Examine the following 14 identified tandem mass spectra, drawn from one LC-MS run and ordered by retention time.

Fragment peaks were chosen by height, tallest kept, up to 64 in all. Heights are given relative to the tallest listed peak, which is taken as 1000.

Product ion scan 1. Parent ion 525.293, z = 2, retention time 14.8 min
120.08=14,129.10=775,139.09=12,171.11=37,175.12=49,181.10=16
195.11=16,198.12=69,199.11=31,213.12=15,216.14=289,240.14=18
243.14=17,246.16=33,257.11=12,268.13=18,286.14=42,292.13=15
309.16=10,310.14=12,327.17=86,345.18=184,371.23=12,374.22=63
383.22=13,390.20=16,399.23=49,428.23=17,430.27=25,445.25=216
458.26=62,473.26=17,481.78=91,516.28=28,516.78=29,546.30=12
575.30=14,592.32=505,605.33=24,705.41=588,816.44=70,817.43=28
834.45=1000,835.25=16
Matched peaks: y1 +R = 175.12 | y2 +A = 246.16 | y3 +Q = 374.22 | y4 +A = 445.25 | y5 +F = 592.32 | y6 +L = 705.41 | y7 +E = 834.45 | y8++ +K = 481.78 | b2 +SK = 216.14 | b3 +E = 345.18 | b4 +L = 458.26 | b5 +F = 605.33 | y4-NH3 = 428.23 | y5-NH3 = 575.30 | y7-H2O = 816.44 | y8-NH3++ = 473.26 | b2-H2O = 198.12 | b2-NH3 = 199.11 | b3-H2O = 327.17 | a4 = 430.27 | prec-H2O++ = 516.28 | prec-NH3++ = 516.78 | internal EL = 243.14 | internal KEL = 371.23 | internal ELF = 390.20 | immonium F = 120.08
Possible peptides: {"SKELFAQAR": "99%"}

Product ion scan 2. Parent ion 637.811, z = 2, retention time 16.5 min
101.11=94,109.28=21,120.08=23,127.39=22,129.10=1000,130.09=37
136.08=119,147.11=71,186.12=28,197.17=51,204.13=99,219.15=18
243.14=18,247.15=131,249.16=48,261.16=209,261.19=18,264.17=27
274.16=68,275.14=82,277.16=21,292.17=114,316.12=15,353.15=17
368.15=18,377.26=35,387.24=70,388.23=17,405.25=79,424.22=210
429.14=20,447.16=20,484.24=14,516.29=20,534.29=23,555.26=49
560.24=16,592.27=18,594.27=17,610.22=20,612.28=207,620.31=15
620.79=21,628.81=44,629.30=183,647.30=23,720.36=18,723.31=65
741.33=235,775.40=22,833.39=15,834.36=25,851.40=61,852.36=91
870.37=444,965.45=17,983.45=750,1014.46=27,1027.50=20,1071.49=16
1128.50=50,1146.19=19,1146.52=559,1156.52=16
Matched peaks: y1 +K = 147.11 | y2 +G = 204.13 | y3 +G = 261.16 | y4 +Y = 424.22 | y5 +M = 555.26 | y6 +G = 612.28 | y7 +E = 741.33 | y8 +E = 870.37 | y9 +I = 983.45 | y10 +Y = 1146.52 | b2 +KY = 292.17 | b3 +I = 405.25 | b4 +E = 534.29 | b6 +EG = 720.36 | b7 +M = 851.40 | b8 +Y = 1014.46 | b9 +G = 1071.49 | b10 +G = 1128.50 | y1-H2O = 129.10 | y1-NH3 = 130.09 | y2-H2O = 186.12 | y7-H2O = 723.31 | y8-H2O = 852.36 | y9-H2O = 965.45 | b2-H2O = 274.16 | b2-NH3 = 275.14 | b3-H2O = 387.24 | b4-H2O = 516.29 | b7-H2O = 833.39 | a1 = 101.11 | a2 = 264.17 | a3 = 377.26 | prec-H2O++ = 628.81 | prec-NH3++ = 629.30 | internal YI-CO = 249.16 | internal YI = 277.16 | internal EEG = 316.12 | internal EEGM = 447.16 | immonium Y = 136.08
Possible peptides: {"KYIEEGMYGGK": "99%"}

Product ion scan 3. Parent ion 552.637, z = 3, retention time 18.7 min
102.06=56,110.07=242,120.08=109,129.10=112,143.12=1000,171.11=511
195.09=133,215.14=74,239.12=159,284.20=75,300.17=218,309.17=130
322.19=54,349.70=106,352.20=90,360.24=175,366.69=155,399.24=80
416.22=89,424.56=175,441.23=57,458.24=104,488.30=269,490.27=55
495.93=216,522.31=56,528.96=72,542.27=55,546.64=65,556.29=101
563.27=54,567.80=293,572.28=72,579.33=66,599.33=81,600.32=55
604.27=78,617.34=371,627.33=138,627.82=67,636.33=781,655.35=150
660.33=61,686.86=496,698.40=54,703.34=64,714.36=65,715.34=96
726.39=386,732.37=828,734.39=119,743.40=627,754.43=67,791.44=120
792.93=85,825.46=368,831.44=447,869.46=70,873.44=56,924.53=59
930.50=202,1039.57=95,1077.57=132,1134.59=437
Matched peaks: y3 +GRK = 360.24 | y4 +Q = 488.30 | y5 +E = 617.34 | y5++ = 309.17 | y6 +D = 732.37 | y6++ = 366.69 | y7 +V = 831.44 | y7++ = 416.22 | y8 +V = 930.50 | y9 +F = 1077.57 | y10 +G = 1134.59 | y10++ = 567.80 | y11++ +H = 636.33 | y12++ +T = 686.86 | y12+++ = 458.24 | y13++ +L = 743.40 | y13+++ = 495.93 | y14++ +V = 792.93 | y14+++ = 528.96 | b2 +AV = 171.11 | b3 +L = 284.20 | b5 +TH = 522.31 | b6 +G = 579.33 | b7 +F = 726.39 | b8 +V = 825.46 | b9 +V = 924.53 | b10 +D = 1039.57 | y1-H2O = 129.10 | y5-H2O = 599.33 | y5-NH3 = 600.32 | y5-H2O++ = 300.17 | y6-H2O = 714.36 | y6-NH3 = 715.34 | y11-H2O++ = 627.33 | y11-NH3++ = 627.82 | y13-H2O++ = 734.39 | a2 = 143.12 | a7 = 698.40 | prec-H2O+++ = 546.64 | internal HG = 195.09 | internal LT = 215.14 | internal TH = 239.12 | internal LTH = 352.20 | internal HGFV = 441.23 | immonium E = 102.06 | immonium H = 110.07 | immonium F = 120.08
Possible peptides: {"AVLTHGFVVDEQGRK": "99%"}

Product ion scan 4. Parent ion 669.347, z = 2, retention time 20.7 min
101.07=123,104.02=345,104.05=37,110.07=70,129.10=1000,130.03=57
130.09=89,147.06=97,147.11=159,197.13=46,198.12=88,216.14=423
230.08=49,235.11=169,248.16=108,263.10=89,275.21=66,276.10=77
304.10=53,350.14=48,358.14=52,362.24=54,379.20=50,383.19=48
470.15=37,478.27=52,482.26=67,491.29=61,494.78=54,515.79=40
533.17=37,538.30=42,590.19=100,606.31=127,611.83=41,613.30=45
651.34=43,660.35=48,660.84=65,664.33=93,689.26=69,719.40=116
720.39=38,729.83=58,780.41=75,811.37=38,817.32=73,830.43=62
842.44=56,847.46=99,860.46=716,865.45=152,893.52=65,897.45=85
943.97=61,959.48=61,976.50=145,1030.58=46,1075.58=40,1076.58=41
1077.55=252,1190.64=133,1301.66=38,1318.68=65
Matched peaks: y1 +K = 147.11 | y2 +T = 248.16 | y3 +M = 379.20 | y4 +V = 478.27 | y6 +GE = 664.33 | y8 +PV = 860.46 | y9++ +K = 494.78 | y10 +S = 1075.58 | y10++ = 538.30 | y11++ +F = 611.83 | b2 +DF = 263.10 | b3 +S = 350.14 | b9 = 959.48 | y1-H2O = 129.10 | y1-NH3 = 130.09 | y8-H2O = 842.44 | a2 = 235.11 | prec-H2O++ = 660.35 | internal PVGE = 383.19 | internal PVGEV = 482.26 | internal PVGEVM = 613.30 | immonium M = 104.05 | prec-H2O++ isotope = 660.84 | y10 isotope = 1076.58
Possible peptides: {"DFSKPVGEVMTK": "99%"}

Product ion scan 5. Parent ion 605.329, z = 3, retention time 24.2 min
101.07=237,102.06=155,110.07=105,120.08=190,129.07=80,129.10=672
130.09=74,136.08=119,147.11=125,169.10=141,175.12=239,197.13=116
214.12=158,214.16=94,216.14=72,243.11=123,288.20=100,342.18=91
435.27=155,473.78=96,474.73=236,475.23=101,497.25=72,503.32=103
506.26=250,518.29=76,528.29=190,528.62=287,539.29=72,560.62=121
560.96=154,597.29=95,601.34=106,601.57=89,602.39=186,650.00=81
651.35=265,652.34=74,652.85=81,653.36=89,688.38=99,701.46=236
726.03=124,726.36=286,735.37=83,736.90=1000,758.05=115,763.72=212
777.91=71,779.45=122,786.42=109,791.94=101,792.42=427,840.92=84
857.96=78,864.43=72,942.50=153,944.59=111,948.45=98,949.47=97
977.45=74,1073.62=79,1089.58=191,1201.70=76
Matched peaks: y1 +R = 175.12 | y2 +L = 288.20 | y3 +F = 435.27 | y5 +TD = 651.35 | y6 +K = 779.45 | y7 +Y = 942.50 | y8 +F = 1089.58 | y10++ +SK = 652.85 | y11++ +A = 688.38 | y12++ +P = 736.90 | y14++ +NQ = 857.96 | b2 +VN = 214.12 | b3 +Q = 342.18 | y13-H2O++ = 791.94 | y13-NH3++ = 792.42 | immonium Q = 101.07 | immonium F = 120.08 | immonium Y = 136.08 | y10++ isotope = 653.36
Possible peptides: {"VNQPASKFYKTDFLR": "99%"}
Another precursor seems to contribute: QIANNAGAEGSVVVEKVK (3+, m/z 605.00): y1 = 147.11 | y4 = 503.32 | y5 = 602.39 | y6 = 701.46 | y9 = 944.59 | y10 = 1073.62

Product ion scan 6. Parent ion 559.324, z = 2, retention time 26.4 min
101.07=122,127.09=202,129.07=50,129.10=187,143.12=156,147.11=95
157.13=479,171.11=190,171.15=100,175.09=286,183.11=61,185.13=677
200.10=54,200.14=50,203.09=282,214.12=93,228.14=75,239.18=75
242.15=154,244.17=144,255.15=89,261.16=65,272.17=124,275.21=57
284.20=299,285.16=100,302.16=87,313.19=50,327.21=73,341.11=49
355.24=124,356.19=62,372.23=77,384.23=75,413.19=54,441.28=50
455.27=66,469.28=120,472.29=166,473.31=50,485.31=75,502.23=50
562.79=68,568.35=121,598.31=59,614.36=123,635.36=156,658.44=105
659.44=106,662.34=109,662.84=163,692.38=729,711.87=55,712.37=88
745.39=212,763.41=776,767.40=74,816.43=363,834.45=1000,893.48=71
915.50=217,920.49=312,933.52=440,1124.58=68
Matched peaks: y2 +PR = 272.17 | y4 +SI = 472.29 | y5 +Y = 635.36 | y6 +G = 692.38 | y7 +A = 763.41 | y8 +A = 834.45 | y9 +V = 933.52 | b2 +AL = 185.13 | b3 +V = 284.20 | b4 +A = 355.24 | y2-NH3 = 255.15 | y4-NH3 = 455.27 | a2 = 157.13 | internal AG-CO = 101.07 | internal AG = 129.07 | internal VA-CO = 143.12 | internal VA = 171.11 | internal AAG = 200.10 | internal VAA = 242.15
Possible peptides: {"ALVAAGYSIPR": "99%"}
Another precursor seems to contribute: AMVAMELGAPK (2+, m/z 559.29): y1 = 147.11 | b2 = 203.09 | y2 = 244.17 | b3 = 302.16 | y4 = 372.23 | y5 = 485.31 | y7 = 745.39 | y8 = 816.43 | y9 = 915.50

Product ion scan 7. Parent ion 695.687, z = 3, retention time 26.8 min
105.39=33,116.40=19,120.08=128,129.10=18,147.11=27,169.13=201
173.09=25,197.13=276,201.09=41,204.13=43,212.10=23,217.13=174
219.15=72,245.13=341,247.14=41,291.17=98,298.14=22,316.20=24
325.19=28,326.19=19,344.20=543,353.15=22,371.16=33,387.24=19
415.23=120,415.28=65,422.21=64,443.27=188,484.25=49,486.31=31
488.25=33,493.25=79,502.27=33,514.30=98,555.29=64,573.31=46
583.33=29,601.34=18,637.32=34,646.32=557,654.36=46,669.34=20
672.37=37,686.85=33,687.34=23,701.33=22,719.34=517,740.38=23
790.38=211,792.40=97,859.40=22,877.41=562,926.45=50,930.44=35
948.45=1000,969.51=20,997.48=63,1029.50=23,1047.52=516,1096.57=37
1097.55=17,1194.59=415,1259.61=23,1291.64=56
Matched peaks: y7 = 669.34 | y8 +A = 740.38 | y10 +GE = 926.45 | y11 +A = 997.48 | y12 +V = 1096.57 | y13 +Y = 1259.61 | y14++ +L = 686.85 | y16++ +PN = 792.40 | b2 +AE = 201.09 | b4-H2O = 371.16 | a2 = 173.09
Possible peptides: {"AETSIPNLYVAGEASGGVHGR": "90%"}
Another precursor seems to contribute: VPFVASAPEAMSGK (2+, m/z 695.86): y1 = 147.11 | b2 = 197.13 | y2 = 204.13 | y3 = 291.17 | b3 = 344.20 | y4 = 422.21 | b4 = 443.27 | y5 = 493.25 | b5 = 514.30 | b6 = 601.34 | b7 = 672.37 | y7 = 719.34 | y8 = 790.38 | y9 = 877.41 | y10 = 948.45 | y11 = 1047.52 | y12 = 1194.59 | y13 = 1291.64

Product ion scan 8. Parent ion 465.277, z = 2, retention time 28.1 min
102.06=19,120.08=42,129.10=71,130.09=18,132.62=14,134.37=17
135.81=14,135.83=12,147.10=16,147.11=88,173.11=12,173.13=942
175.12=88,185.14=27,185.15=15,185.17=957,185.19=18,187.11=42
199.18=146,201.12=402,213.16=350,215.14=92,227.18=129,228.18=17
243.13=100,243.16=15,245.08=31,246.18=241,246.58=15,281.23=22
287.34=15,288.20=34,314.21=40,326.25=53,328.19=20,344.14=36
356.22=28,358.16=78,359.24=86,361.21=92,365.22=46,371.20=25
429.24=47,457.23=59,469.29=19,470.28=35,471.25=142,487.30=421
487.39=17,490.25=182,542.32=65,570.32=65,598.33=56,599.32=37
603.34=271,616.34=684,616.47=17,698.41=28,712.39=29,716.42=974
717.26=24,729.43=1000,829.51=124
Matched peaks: y1 +R = 175.12 | y2 +L = 288.20 | y3 +A = 359.24 | y4 +Q = 487.30 | y5 +E = 616.34 | y6 +L = 729.43 | y6++ = 365.22 | b2 +SL = 201.12 | b3 +L = 314.21 | y4-NH3 = 470.28 | y5-H2O = 598.33 | a2 = 173.13 | internal LL-CO = 199.18 | internal LE-CO = 215.14 | internal LL = 227.18 | internal LE = 243.13 | internal LLE = 356.22 | immonium E = 102.06
Possible peptides: {"SLLEQALR": "99%"}
Another precursor seems to contribute: VILLEDVK (2+, m/z 464.79): y1 = 147.11 | b2 = 213.16 | y2 = 246.18 | b3 = 326.25 | y3 = 361.21 | y4 = 490.25 | y5 = 603.34 | y6 = 716.42 | y7 = 829.51

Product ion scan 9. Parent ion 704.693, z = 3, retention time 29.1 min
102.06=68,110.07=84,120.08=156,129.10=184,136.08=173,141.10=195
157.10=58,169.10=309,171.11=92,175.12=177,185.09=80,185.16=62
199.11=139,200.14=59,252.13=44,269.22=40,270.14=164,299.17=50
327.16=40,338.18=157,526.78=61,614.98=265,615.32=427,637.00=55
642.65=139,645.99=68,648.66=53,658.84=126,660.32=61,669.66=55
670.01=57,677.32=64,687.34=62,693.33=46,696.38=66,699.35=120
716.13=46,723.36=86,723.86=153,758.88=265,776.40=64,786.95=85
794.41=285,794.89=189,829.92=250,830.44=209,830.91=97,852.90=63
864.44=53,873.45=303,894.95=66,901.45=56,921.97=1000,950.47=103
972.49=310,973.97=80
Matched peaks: y1 +R = 175.12 | y11++ = 658.84 | y12++ +E = 723.36 | y13++ +A = 758.88 | y14++ +A = 794.41 | y15++ +A = 829.92 | y16++ +S = 873.45 | y17++ +P = 921.97 | y17+++ = 614.98 | y18++ +T = 972.49 | b2 +AP = 169.10 | b3 +T = 270.14 | y16-H2O++ = 864.44 | b3-H2O = 252.13 | a2 = 141.10 | internal PS-CO = 157.10 | internal PT-CO = 171.11 | internal PS = 185.09 | internal PT = 199.11 | immonium E = 102.06 | y17+++ isotope = 615.32
Possible peptides: {"APTPSAAAEMVVPVREEMAR": "90%"}

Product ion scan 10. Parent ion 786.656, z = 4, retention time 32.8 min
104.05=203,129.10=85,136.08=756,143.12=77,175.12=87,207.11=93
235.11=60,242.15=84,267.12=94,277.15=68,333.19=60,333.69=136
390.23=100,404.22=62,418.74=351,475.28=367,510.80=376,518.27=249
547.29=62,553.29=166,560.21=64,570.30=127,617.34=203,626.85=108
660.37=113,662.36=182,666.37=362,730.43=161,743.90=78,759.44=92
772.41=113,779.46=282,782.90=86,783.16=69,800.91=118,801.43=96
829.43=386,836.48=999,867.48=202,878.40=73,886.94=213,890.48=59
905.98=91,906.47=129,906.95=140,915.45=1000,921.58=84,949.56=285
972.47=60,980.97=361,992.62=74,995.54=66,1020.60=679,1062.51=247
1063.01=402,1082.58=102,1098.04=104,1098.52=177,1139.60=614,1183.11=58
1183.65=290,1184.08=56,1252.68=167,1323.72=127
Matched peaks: y1 +R = 175.12 | y8 = 867.48 | y9 +Q = 995.54 | y10 +S = 1082.58 | y11 +G = 1139.60 | y11++ = 570.30 | y12 +I = 1252.68 | y12++ = 626.85 | y13 +A = 1323.72 | y13++ = 662.36 | y14++ +Y = 743.90 | y15++ +G = 772.41 | y17++ +GG = 829.43 | y18++ +D = 886.94 | y19++ +G = 915.45 | y20++ +M = 980.97 | y21++ +Y = 1062.51 | b5 = 553.29 | b5++ = 277.15 | b6 +L = 666.37 | b6++ = 333.69 | b7 +I = 779.46 | b7++ = 390.23 | b8 +G = 836.48 | b8++ = 418.74 | b9 +I = 949.56 | b9++ = 475.28 | b10 +A = 1020.60 | b10++ = 510.80 | y20-NH3++ = 972.47 | internal AY-CO = 207.11 | internal AY = 235.11 | internal GIA = 242.15 | immonium M = 104.05 | immonium Y = 136.08 | y21++ isotope = 1063.01
Possible peptides: {"RANPNLIGIAYMGDGGGYAIGSQH[+15.9949]LVNAAAR": "99%"}

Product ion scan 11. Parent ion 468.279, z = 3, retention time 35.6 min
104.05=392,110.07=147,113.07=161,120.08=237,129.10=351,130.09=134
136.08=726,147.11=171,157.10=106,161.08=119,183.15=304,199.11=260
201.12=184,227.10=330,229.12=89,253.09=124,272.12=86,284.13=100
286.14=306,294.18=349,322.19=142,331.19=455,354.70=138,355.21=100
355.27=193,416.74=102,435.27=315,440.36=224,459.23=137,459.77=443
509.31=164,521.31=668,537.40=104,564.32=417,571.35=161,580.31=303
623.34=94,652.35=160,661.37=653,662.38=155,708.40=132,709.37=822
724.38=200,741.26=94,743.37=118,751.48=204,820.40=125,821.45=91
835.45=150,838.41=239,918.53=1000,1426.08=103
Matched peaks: y1 +K = 147.11 | y2 +F = 294.18 | y5 +GGI = 521.31 | y6 +M = 652.35 | y7 +G = 709.37 | y8 +E = 838.41 | b3 +KLL = 355.27 | b7 = 751.48 | y1-H2O = 129.10 | y1-NH3 = 130.09 | y8-H2O = 820.40 | y9-H2O++ = 459.23 | internal PEG = 284.13 | immonium M = 104.05 | immonium F = 120.08
Possible peptides: {"KLLLPEGMGGIFK": "99%"}
Another precursor seems to contribute: TLHDLYPELFR (3+, m/z 468.58): y2 = 322.19 | y3 = 435.27 | y4 = 564.32 | b5 = 580.31 | y5 = 661.37

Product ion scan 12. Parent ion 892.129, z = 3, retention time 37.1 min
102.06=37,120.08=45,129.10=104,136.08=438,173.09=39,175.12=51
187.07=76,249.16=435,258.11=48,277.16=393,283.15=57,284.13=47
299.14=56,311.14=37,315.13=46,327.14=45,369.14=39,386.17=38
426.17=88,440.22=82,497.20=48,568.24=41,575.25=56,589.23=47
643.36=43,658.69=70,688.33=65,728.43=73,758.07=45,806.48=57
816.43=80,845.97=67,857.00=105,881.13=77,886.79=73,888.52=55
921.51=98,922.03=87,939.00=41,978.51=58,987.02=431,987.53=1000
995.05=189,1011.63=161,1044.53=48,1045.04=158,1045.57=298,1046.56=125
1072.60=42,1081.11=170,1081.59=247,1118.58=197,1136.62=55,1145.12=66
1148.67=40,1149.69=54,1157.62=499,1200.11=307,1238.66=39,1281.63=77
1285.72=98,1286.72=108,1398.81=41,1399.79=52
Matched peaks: y1 +R = 175.12 | y8 = 888.52 | y11 +PGD = 1157.62 | y12 +K = 1285.72 | y12++ = 643.36 | y13 +L = 1398.81 | y18++ = 987.02 | y19++ +D = 1044.53 | b2 +IY = 277.16 | b3 +Y = 440.22 | y18-NH3++ = 978.51 | a2 = 249.16 | internal PGE = 284.13 | internal YFD = 426.17 | internal PGEYQ = 575.25 | internal YYFD = 589.23 | internal PGEYQL = 688.33 | immonium E = 102.06 | immonium F = 120.08 | immonium Y = 136.08 | y18++ isotope = 987.53 | y12 isotope = 1286.72
Possible peptides: {"IYYFDPGEYQLKPGDTVIVETAR": "90%"}

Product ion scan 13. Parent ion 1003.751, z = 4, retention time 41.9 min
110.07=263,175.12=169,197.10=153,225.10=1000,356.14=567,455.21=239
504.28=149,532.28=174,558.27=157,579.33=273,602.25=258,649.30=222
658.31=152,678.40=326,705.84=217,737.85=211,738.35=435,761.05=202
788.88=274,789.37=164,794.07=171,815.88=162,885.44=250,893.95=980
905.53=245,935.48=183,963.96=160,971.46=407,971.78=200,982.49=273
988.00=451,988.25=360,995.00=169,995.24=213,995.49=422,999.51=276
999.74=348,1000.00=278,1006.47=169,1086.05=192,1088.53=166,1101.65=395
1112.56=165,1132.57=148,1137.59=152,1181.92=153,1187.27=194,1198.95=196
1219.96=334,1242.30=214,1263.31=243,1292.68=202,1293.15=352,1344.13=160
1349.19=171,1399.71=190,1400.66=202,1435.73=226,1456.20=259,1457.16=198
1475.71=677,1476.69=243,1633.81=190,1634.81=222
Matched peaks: y1 +R = 175.12 | y5 = 579.33 | y6 +V = 678.40 | y8 +NL = 905.53 | y10 +PV = 1101.65 | y15 = 1633.81 | y17++ +HV = 935.48 | y24++ = 1292.68 | y25++ +I = 1349.19 | y26++ +T = 1399.71 | y32+++ = 1137.59 | y35+++ +MVM[+15.9949] = 1263.31 | b2 +SH = 225.10 | b3 +M = 356.14 | b4 +V = 455.21 | b5 +M[+15.9949] = 602.25 | b9 = 1006.47 | b12++ +HAT = 658.31 | b15++ +ISD = 815.88 | b27++ = 1456.20 | b12-H2O++ = 649.30 | b13-H2O++ = 705.84 | a2 = 197.10 | prec-NH3++++ = 999.51 | immonium H = 110.07 | y15 isotope = 1634.81
Possible peptides: {"SHMVM[+15.9949]PHGIHATISDLVTQAHVGMDNDPVNLVFSAVR": "90%"}

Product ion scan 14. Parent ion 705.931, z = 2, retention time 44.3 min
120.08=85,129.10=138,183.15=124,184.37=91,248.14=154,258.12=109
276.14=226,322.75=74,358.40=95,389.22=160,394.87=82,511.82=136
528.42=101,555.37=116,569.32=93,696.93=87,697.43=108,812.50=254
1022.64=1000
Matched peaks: y5 = 555.37 | y8 +SGL = 812.50 | y10 +PL = 1022.64 | y10++ = 511.82 | b2 +QF = 276.14 | b3 +L = 389.22 | b2-H2O = 258.12 | a2 = 248.14 | prec-H2O++ = 696.93 | prec-NH3++ = 697.43 | immonium F = 120.08
Possible peptides: {"QFLPLSGLPVLAR": "90%"}

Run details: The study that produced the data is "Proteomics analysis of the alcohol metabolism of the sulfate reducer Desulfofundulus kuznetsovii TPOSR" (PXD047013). The sample is from Desulfofundulus sp. TPOSR. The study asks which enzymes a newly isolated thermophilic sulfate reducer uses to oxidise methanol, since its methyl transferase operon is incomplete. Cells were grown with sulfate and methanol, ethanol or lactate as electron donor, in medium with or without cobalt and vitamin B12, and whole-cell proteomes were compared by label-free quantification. Recorded for this sample: strain: TPOSR (DSM 110707); genome: GCF_011393055.1; material: cells; treatment: lactate (20 mM) as electron donor; time: mid-exponential phase. Enzyme used for proteolysis: trypsin. Acquired on Orbitrap Exploris 480 with HCD.